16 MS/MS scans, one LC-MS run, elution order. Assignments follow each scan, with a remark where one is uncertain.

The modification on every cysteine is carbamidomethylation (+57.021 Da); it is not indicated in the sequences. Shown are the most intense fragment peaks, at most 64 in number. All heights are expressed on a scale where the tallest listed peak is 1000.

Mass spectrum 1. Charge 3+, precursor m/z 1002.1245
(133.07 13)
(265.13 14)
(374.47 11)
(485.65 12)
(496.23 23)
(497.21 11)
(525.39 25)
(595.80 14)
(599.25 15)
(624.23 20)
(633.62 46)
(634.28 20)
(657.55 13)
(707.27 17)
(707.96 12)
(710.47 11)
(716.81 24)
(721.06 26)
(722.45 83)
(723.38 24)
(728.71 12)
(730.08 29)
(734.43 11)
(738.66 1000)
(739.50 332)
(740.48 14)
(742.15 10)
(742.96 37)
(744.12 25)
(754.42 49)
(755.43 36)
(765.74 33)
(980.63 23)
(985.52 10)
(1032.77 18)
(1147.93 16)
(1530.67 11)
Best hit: WSAPVVAEICVGMEVTSYESAEIDTFN
Conf.: toss-up
Annotation: y_4 = 496.23 | y_19³⁺ = 722.45 | y_6 = 738.66 | y_6 iso1 = 739.50 | b_14²⁺ = 765.74

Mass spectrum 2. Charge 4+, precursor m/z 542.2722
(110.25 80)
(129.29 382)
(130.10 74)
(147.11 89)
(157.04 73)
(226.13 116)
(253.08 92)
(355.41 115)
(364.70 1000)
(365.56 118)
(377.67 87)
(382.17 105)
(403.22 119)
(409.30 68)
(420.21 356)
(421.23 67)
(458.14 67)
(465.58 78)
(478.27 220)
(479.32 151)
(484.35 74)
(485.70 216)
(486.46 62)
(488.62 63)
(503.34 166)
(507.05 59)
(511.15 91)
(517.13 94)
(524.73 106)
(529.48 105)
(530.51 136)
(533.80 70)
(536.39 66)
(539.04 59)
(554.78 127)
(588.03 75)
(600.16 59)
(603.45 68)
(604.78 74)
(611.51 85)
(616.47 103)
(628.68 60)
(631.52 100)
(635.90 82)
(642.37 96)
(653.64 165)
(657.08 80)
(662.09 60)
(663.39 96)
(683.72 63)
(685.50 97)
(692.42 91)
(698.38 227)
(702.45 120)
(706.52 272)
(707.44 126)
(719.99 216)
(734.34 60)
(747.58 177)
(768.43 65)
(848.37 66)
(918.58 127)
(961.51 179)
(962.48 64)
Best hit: GADVGGDLVGKVEAGIPEDDPR
Conf.: very likely
PTMs: none
Precursor error: -0.2 ppm
Explained intensity: 31%
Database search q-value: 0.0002
Taxon: Methylorubrum extorquens
Residues whose order the peaks leave open: G1-A2, D3-L8, V9-I16, E18-R22
Annotation: b_2 = 129.29 | y_1-H2O = 157.04 | b_3-H2O = 226.13 | y_6²⁺ = 364.70 | b_5-H2O = 382.17 | y_4-H2O = 484.35 | b_11²⁺ or y_9²⁺ = 485.70 | y_5 = 631.52 | y_12²⁺ or b_15²⁺ = 663.39 | b_8 = 685.50 | b_16²⁺ = 719.99 | b_17²⁺ = 768.43

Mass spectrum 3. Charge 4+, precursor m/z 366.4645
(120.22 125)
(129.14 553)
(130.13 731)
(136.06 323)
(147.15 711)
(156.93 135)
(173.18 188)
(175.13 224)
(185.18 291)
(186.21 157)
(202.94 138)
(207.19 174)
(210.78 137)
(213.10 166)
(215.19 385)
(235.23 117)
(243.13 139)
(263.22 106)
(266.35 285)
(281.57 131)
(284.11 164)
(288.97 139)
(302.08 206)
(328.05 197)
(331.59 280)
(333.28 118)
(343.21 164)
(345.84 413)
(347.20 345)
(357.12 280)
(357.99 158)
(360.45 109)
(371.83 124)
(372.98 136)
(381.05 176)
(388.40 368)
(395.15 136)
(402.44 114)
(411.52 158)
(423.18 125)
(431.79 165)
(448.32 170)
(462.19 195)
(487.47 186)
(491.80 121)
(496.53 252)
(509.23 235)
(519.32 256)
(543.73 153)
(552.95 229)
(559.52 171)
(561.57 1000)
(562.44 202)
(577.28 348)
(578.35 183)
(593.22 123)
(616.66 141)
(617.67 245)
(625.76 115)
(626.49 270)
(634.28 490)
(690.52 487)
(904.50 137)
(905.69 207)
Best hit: VLEGRPHIVDSIK
Conf.: near certain
PTMs: none
Precursor error: -1.0 ppm
Explained intensity: 21%
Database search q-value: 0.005
Residues whose order the peaks leave open: V1-L2, E3-V9, S11-I12
Annotation: y_1-H2O = 129.14 | y_1 = 147.15 | a_2 = 185.18 | b_2 = 213.10 | y_3 = 347.20 | y_4 = 462.19 | y_10²⁺ or y_5 = 561.57

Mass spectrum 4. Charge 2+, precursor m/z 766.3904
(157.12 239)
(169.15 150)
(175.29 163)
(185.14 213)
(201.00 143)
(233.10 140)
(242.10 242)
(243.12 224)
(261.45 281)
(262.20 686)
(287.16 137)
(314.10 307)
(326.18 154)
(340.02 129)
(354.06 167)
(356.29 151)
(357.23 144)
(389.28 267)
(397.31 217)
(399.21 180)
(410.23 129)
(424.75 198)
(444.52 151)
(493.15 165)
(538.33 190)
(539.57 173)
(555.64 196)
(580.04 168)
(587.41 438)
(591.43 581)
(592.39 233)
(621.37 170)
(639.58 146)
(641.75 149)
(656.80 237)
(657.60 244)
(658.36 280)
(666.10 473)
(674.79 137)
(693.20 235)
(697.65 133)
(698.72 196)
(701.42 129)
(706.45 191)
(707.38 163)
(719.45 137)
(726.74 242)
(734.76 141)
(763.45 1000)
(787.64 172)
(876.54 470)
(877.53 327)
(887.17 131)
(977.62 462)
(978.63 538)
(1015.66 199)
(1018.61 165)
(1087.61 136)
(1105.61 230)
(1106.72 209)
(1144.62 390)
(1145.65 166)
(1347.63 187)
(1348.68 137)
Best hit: IAGNAQTLGDTLDSR
Conf.: near certain
PTMs: none
Precursor error: +1.6 ppm
Explained intensity: 39%
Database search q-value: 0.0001
Residues whose order the peaks leave open: I1-A2, T11-D13
Annotation: y_1-H2O or a_2 = 157.12 | y_1 = 175.29 | b_2 = 185.14 | b_3 = 242.10 | y_2 = 262.20 | b_4 = 356.29 | b_5-NH3 = 410.23 | b_6-NH3 = 538.33 | y_5 = 591.43 | y_5 iso1 = 592.39 | y_6 = 706.45 | y_7 = 763.45 | y_8 = 876.54 | y_8 iso1 = 877.53 | y_9 = 977.62 | y_10-H2O = 1087.61 | y_10 = 1105.61 | y_13 = 1347.63 | y_13 iso1 = 1348.68

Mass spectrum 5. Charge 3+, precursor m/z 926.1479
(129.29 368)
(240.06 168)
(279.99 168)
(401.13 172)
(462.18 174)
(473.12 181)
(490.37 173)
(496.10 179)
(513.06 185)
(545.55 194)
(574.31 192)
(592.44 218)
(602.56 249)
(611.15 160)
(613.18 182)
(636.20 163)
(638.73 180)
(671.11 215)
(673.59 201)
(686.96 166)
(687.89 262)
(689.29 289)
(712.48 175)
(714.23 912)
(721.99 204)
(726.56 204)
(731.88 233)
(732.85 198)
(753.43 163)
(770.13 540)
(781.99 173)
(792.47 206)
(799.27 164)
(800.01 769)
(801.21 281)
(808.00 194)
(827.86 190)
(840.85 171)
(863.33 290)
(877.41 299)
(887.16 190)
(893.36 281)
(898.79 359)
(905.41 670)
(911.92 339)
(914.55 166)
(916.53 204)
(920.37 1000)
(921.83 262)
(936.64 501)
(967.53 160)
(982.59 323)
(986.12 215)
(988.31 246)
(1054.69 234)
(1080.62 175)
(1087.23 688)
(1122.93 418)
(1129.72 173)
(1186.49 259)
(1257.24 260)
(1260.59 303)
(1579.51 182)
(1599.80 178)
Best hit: KEFGAATTVSWPVGQGGKGNEGVTATVK
Conf.: very likely
PTMs: none
Precursor error: +1.0 ppm
Explained intensity: 39%
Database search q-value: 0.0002
Residues whose order the peaks leave open: K1-E2, P12-V13, Q15-V23, T24-K28
Annotation: y_1-H2O or b_2²⁺ = 129.29 | b_2-H2O = 240.06 | b_4 = 462.18 | y_14²⁺ = 673.59 | b_13²⁺ = 687.89 | b_23³⁺ = 753.43 | y_17²⁺ = 800.01 | y_18²⁺ = 893.36 | b_9 = 905.41 | p-H2O³⁺ = 920.37 | y_19²⁺ = 936.64 | y_20²⁺ = 986.12 | y_22²⁺ = 1087.23 | y_23²⁺ = 1122.93 | b_23²⁺ = 1129.72 | y_25²⁺ = 1186.49 | b_26-H2O²⁺ = 1257.24 | y_26²⁺ = 1260.59

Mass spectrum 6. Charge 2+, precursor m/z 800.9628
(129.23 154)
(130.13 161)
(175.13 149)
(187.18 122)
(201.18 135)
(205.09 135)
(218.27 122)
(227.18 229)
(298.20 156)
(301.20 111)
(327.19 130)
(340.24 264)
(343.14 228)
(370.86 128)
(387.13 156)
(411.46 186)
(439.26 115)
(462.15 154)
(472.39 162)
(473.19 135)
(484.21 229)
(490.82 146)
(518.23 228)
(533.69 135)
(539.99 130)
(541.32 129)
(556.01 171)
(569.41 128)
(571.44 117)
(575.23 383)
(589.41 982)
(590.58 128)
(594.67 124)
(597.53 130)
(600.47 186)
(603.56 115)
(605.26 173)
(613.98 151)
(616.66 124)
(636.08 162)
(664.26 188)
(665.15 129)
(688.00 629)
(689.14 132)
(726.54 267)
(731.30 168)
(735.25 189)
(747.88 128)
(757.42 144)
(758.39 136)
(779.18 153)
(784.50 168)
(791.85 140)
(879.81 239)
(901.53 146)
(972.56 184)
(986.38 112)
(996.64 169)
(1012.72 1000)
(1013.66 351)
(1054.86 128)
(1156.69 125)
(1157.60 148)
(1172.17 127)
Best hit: VIIGTSAVRDPAFVR
Conf.: very likely
PTMs: none
Precursor error: +0.9 ppm
Explained intensity: 25%
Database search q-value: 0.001
Taxon: Methylorubrum extorquens
Residues whose order the peaks leave open: V1-T5, A7-D10, P11-V14
Annotation: y_1 = 175.13 | a_3 = 298.20 | b_5 = 484.21 | b_6 = 571.44 | y_5 = 589.41 | y_5 iso1 = 590.58 | b_10 = 1012.72 | b_10 iso1 = 1013.66

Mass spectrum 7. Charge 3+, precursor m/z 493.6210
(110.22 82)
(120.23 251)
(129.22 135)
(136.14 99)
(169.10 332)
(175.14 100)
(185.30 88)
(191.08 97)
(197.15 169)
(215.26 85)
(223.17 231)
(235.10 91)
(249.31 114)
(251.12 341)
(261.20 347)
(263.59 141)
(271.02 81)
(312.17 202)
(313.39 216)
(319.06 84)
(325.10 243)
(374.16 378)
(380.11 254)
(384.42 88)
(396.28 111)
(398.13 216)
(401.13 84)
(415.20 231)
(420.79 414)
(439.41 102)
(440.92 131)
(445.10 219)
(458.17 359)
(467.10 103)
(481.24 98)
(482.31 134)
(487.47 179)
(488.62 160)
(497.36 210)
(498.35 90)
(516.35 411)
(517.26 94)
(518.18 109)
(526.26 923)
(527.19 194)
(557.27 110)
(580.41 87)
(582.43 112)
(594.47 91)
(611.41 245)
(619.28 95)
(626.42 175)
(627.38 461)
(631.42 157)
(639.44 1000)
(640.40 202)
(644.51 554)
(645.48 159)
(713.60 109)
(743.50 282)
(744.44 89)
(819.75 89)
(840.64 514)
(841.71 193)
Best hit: HLFQIPVQAAIGGK
Conf.: near certain
PTMs: none
Precursor error: +0.4 ppm
Explained intensity: 52%
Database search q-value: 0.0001
Taxon: Methylorubrum extorquens
Residues whose order the peaks leave open: H1-L2, G12-K14
Annotation: imm. F = 120.23 | a_2 or y_5²⁺ = 223.17 | b_2 = 251.12 | y_3 = 261.20 | y_4 = 374.16 | b_3 = 398.13 | y_9²⁺ = 420.79 | b_8²⁺ = 482.31 | y_6 = 516.35 | y_6 iso1 = 517.26 | b_9²⁺ = 518.18 | b_4 = 526.26 | b_4 iso1 = 527.19 | b_5 = 639.44 | b_5 iso1 = 640.40 | y_7 = 644.51 | y_7 iso1 = 645.48 | y_8 = 743.50 | y_8 iso1 = 744.44 | y_9 = 840.64 | y_9 iso1 = 841.71

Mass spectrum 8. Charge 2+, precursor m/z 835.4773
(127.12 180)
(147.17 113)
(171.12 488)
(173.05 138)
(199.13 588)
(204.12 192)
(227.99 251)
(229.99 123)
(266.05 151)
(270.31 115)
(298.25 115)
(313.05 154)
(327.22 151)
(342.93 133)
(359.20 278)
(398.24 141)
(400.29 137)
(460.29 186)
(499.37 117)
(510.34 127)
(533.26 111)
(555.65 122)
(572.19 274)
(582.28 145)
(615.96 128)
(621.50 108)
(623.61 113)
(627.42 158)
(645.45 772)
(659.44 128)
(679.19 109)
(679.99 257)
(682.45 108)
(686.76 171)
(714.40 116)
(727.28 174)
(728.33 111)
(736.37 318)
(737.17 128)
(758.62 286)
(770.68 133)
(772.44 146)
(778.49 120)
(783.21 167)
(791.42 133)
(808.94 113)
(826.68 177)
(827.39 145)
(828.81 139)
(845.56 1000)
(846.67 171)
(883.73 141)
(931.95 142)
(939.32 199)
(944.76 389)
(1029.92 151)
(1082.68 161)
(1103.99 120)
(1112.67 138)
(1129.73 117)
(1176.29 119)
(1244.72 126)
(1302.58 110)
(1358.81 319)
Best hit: VVIGGDGQVSLGQTIVK
Conf.: near certain
PTMs: none
Precursor error: -0.6 ppm
Explained intensity: 50%
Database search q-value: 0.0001
Taxon: Methylorubrum extorquens
Residues whose order the peaks leave open: G7-Q8, I15-V16
Annotation: y_1 = 147.17 | a_2 = 171.12 | b_2 = 199.13 | y_3 = 359.20 | a_5 = 398.24 | y_4 = 460.29 | y_6-H2O = 627.42 | y_6 = 645.45 | y_14²⁺ = 679.99 | y_15²⁺ = 736.37 | y_7 = 758.62 | p-H2O²⁺ = 826.68 | y_8 = 845.56 | y_8 iso1 = 846.67 | y_9 = 944.76 | b_12 = 1082.68 | y_11-NH3 = 1112.67 | y_11 = 1129.73 | y_12 = 1244.72 | y_14 = 1358.81

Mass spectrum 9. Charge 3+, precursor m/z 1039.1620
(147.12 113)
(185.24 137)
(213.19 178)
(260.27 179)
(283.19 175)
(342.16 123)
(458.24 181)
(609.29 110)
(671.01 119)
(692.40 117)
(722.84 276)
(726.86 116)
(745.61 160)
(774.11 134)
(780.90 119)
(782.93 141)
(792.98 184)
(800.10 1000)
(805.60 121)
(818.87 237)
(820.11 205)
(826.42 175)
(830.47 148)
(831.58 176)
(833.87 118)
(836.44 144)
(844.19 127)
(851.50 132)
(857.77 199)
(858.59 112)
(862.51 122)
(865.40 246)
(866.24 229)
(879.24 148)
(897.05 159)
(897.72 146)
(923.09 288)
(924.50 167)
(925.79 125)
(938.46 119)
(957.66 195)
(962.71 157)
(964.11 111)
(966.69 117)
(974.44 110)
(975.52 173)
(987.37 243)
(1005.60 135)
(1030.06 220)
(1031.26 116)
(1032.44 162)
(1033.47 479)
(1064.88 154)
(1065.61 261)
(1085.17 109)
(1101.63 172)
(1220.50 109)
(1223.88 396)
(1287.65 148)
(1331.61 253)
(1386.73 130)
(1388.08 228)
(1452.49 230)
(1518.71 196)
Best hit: LVELSKSDDNWVMPGKNYDSNNFSDLK
Conf.: near certain
PTMs: none
Precursor error: +1.2 ppm
Explained intensity: 46%
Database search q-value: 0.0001
Residues whose order the peaks leave open: L1-V2, L4-K6, S7-D9, W11-V12, P14-G15, K16-N17, Y18-D19, S20-N22, F23-D25
Annotation: y_1 = 147.12 | a_2 = 185.24 | b_2 = 213.19 | y_2 = 260.27 | b_3 = 342.16 | y_5 = 609.29 | y_12²⁺ = 722.84 | y_14²⁺ = 800.10 | b_15²⁺ or b_22³⁺ = 836.44 | y_15²⁺ = 865.40 | y_8 = 924.50 | y_24³⁺ = 925.79 | b_17²⁺ = 957.66 | b_9 = 987.37 | b_18-H2O²⁺ = 1030.06 | p-H2O³⁺ = 1033.47 | y_18²⁺ = 1064.88 | b_10 = 1101.63 | y_21²⁺ = 1223.88 | b_11 or y_22²⁺ = 1287.65 | b_12 = 1386.73 | y_24²⁺ = 1388.08 | y_25²⁺ = 1452.49

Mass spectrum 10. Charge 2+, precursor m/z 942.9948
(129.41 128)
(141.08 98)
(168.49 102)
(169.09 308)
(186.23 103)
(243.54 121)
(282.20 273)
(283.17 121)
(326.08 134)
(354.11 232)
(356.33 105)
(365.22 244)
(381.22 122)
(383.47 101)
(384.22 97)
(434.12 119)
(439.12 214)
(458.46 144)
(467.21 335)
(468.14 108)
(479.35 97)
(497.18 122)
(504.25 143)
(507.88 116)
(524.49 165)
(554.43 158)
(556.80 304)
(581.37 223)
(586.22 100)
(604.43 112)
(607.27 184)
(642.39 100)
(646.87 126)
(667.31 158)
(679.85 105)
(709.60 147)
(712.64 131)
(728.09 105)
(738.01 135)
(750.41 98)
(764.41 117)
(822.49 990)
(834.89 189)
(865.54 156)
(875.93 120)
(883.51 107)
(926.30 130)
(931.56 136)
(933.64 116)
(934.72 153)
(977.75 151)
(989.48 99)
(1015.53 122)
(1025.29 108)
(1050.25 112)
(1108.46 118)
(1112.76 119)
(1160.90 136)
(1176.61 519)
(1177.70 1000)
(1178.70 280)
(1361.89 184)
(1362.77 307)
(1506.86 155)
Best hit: LEPALGGAPDVVVYNASGR
Conf.: very likely
PTMs: none
Precursor error: +0.5 ppm
Explained intensity: 16%
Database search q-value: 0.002
Residues whose order the peaks leave open: L1-A4, G7-A8, P9-V11, N15-R19
Annotation: y_5 = 504.25 | b_5 = 524.49 | b_6 = 581.37 | y_6 = 667.31 | b_8 = 709.60 | y_15²⁺ = 738.01 | y_8 = 865.54 | y_11 = 1176.61 | y_14 = 1361.89

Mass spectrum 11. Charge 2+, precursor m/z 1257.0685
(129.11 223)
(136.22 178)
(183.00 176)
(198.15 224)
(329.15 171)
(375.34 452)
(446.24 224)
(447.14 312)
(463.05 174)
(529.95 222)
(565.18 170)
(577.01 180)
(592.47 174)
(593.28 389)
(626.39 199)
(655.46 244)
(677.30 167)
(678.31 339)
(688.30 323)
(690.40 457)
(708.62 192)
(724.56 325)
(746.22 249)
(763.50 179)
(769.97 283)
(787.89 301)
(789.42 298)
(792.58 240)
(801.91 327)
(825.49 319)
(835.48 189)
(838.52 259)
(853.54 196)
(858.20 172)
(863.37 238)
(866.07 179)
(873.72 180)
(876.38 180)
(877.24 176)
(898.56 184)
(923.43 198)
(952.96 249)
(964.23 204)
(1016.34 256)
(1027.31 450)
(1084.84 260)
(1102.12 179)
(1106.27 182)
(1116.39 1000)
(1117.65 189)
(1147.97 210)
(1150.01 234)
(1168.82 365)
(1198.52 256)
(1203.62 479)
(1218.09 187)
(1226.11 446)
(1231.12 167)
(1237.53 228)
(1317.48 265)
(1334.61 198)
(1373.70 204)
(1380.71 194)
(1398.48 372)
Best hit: TMNTYLGACQGLSPDDVDEATVR
Conf.: very likely
PTMs: only the fixed ones
Precursor error: +0.6 ppm
Explained intensity: 28%
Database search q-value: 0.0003
Taxon: Methylorubrum extorquens
Residues whose order the peaks leave open: T1-L6, G7-Q10, G11-L12, P14-D16, D18-E19, T21-R23
Annotation: imm. Y = 136.22 | b_3-H2O = 329.15 | y_3 = 375.34 | y_4 = 446.24 | b_5-H2O = 593.28 | y_6 = 690.40 | b_6 = 724.56 | b_7-H2O = 763.50 | y_7 = 789.42 | b_8-NH3 = 835.48 | y_10 = 1116.39 | y_11 = 1203.62 | y_13 = 1373.70 | b_13-NH3 = 1380.71

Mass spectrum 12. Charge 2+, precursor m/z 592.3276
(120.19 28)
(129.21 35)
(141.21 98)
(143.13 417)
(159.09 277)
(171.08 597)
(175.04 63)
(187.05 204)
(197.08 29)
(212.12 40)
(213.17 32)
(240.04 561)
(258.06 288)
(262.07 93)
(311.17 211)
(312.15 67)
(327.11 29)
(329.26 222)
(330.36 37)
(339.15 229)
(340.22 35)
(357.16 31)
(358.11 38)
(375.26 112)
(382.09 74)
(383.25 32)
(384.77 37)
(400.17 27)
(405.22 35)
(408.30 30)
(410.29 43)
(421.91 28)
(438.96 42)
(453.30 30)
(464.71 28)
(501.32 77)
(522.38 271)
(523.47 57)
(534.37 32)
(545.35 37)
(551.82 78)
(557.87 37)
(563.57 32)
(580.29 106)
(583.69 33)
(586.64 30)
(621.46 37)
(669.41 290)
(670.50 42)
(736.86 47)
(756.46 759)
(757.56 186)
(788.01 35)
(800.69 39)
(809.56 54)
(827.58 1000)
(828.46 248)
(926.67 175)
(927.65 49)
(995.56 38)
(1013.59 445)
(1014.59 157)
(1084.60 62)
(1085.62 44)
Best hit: VASVASFFISR
Conf.: near certain
PTMs: none
Precursor error: +0.8 ppm
Explained intensity: 75%
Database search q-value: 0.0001
Taxon: Methylorubrum extorquens
Residues whose order the peaks leave open: none
Annotation: imm. F = 120.19 | a_2 = 143.13 | b_2 = 171.08 | y_1 = 175.04 | b_3-H2O = 240.04 | b_3 = 258.06 | y_2 = 262.07 | a_4 = 329.26 | b_4-H2O = 339.15 | y_3 = 375.26 | b_5-H2O = 410.29 | y_4 = 522.38 | y_4 iso1 = 523.47 | y_5 = 669.41 | y_5 iso1 = 670.50 | y_6 = 756.46 | y_6 iso1 = 757.56 | y_7 = 827.58 | y_7 iso1 = 828.46 | y_8 = 926.67 | y_8 iso1 = 927.65 | y_9-H2O = 995.56 | y_9 = 1013.59 | y_9 iso1 = 1014.59 | y_10 = 1084.60 | y_10 iso1 = 1085.62

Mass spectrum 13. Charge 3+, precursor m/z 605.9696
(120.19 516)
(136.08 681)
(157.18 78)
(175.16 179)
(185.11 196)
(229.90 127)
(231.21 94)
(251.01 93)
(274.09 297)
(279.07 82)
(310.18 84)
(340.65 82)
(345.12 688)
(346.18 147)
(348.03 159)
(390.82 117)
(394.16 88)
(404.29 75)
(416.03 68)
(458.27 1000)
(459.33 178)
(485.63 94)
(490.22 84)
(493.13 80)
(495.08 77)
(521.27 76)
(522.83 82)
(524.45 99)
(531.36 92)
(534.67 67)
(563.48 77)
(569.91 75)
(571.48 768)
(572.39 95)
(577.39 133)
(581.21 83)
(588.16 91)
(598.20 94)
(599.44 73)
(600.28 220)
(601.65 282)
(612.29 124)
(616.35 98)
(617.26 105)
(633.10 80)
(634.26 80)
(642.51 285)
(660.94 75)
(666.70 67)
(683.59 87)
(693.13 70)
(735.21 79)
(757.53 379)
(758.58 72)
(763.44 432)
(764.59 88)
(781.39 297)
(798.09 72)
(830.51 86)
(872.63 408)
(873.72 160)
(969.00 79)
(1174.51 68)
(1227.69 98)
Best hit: QTPYSGFYDDALLAVR
Conf.: near certain
PTMs: none
Precursor error: +1.7 ppm
Explained intensity: 64%
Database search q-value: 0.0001
Taxon: Methylorubrum extorquens
Residues whose order the peaks leave open: Q1-Y4, G6-F7
Annotation: imm. F = 120.19 | imm. Y = 136.08 | y_1-H2O = 157.18 | y_1 = 175.16 | y_4²⁺ or b_2 = 229.90 | y_2 = 274.09 | b_3-NH3 = 310.18 | y_3 = 345.12 | y_4 = 458.27 | y_4 iso1 = 459.33 | b_4 = 490.22 | b_9-H2O²⁺ = 521.27 | y_5 = 571.48 | y_5 iso1 = 572.39 | b_5 = 577.39 | b_10²⁺ = 588.16 | p-H2O³⁺ = 600.28 | b_6-H2O = 616.35 | b_6-NH3 = 617.26 | y_6 = 642.51 | y_7 = 757.53 | y_7 iso1 = 758.58 | b_7 = 781.39 | y_8 = 872.63 | y_8 iso1 = 873.72 | b_10 = 1174.51

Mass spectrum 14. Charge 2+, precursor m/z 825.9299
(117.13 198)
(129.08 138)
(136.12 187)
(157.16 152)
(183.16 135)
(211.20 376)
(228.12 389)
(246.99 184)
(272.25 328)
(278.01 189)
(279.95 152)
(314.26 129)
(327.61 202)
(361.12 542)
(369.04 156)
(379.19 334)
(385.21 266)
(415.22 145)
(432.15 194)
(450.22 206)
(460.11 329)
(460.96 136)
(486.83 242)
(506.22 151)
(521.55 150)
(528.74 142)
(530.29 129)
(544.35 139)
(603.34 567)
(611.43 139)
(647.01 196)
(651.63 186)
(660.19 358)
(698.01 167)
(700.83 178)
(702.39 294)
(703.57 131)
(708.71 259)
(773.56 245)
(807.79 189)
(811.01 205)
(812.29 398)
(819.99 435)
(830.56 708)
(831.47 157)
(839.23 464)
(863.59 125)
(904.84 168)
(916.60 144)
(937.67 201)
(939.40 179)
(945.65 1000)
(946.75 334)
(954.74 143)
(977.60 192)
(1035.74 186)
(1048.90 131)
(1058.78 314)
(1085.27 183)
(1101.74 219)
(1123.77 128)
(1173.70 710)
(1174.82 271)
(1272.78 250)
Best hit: GGYTVDLDGAVAFLPR
Conf.: near certain
PTMs: none
Precursor error: +2.4 ppm
Explained intensity: 40%
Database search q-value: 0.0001
Taxon: Methylorubrum extorquens
Residues whose order the peaks leave open: G1-T4, A12-F13, P15-R16
Annotation: imm. Y = 136.12 | y_1-H2O = 157.16 | y_2 = 272.25 | b_4 = 379.19 | y_3 = 385.21 | a_5 = 450.22 | y_5 = 603.34 | y_6 = 702.39 | y_6 iso1 = 703.57 | y_7 = 773.56 | y_8 = 830.56 | y_8 iso1 = 831.47 | y_9 = 945.65 | y_9 iso1 = 946.75 | y_10 = 1058.78 | y_11 = 1173.70 | y_11 iso1 = 1174.82 | y_12 = 1272.78

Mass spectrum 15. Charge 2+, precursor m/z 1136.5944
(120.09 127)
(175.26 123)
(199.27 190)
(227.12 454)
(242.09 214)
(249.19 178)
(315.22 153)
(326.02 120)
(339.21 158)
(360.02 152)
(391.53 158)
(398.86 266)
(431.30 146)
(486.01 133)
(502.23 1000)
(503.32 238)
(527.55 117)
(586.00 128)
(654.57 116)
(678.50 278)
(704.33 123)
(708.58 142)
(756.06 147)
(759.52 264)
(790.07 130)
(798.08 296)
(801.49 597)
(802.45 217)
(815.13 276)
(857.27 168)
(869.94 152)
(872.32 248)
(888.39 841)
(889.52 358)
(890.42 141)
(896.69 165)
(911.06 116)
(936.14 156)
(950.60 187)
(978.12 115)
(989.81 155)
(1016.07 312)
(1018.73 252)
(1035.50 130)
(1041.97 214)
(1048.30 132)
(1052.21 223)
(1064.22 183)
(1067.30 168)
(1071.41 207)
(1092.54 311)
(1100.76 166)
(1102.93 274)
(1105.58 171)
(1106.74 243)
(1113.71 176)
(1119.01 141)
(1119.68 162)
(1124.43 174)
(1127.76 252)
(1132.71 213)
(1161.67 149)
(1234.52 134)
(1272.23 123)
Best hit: LLVFANNLATDLVSPSDPETR
Conf.: very likely
PTMs: none
Precursor error: -0.2 ppm
Explained intensity: 34%
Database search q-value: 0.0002
Residues whose order the peaks leave open: F4-D11, L12-V13, S16-D17, P18-T20
Annotation: imm. F = 120.09 | y_1 = 175.26 | a_2 = 199.27 | b_2 = 227.12 | b_3 = 326.02 | y_4 = 502.23 | y_4 iso1 = 503.32 | y_6 = 704.33 | y_7 = 801.49 | y_7 iso1 = 802.45 | y_8 = 888.39 | y_8 iso1 = 889.52 | y_10 = 1100.76 | p-H2O²⁺ = 1127.76

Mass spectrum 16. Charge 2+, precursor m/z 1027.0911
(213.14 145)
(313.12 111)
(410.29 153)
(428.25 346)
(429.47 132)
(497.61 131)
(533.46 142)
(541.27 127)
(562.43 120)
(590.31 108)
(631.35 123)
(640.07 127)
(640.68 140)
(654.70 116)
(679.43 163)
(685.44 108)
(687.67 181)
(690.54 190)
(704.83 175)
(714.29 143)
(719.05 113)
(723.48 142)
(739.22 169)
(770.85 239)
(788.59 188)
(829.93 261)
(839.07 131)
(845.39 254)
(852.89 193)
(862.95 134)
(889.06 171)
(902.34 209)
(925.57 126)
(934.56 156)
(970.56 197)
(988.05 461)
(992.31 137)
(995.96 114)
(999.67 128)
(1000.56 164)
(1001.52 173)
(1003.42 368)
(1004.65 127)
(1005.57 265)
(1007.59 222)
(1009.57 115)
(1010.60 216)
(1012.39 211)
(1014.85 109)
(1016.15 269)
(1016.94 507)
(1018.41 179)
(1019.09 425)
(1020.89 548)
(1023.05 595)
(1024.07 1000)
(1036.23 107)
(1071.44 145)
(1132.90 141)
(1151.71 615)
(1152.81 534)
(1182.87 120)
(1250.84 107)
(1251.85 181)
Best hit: AAVADIVYVPLETPLLAAAR
Conf.: very likely
PTMs: none
Precursor error: +2.8 ppm
Explained intensity: 18%
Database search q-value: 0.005
Taxon: Methylorubrum extorquens
Residues whose order the peaks leave open: A1-A4, V7-Y8, L11-R20
Annotation: b_4 = 313.12 | b_5-H2O = 410.29 | b_5 = 428.25 | b_6 = 541.27 | b_9 = 902.34 | b_10 = 999.67 | p-H2O²⁺ = 1018.41 | y_11 = 1151.71 | y_11 iso1 = 1152.81 | y_12 = 1250.84

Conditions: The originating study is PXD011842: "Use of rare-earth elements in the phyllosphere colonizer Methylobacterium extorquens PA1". Derived from Methylorubrum extorquens PA1. Recorded for this sample: strain: PA1; material: bacterial cells; setting: in planta (Arabidopsis thaliana phyllosphere). Protease: trypsin. Tandem mass spectra were obtained on Orbitrap Fusion by means of HCD fragmentation. Fragment m/z values are accurate only to about 0.5.